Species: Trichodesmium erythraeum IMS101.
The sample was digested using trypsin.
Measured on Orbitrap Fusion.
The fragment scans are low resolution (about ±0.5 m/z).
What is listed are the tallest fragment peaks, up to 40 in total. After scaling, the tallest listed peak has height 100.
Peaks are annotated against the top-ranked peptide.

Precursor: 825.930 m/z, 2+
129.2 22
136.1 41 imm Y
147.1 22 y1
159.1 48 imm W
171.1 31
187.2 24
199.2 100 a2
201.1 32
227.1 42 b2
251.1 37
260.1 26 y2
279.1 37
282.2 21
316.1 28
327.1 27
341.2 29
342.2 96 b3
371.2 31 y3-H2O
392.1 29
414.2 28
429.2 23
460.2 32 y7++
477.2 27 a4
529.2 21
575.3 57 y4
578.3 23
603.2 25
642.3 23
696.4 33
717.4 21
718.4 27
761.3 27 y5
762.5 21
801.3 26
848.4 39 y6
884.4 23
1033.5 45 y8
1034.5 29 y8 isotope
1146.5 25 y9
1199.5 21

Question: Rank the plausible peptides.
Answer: IIDYLNASWWELK
Certainty: very high, 99%
Competing matches: none found

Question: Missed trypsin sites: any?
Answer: Count: 0.

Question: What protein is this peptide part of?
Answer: Peptidase S8 and S53, subtilisin, kexin, sedolisin (Tery_4393, Q10WJ3), residues 625 to 637.

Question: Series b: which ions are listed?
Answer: b2 and b3.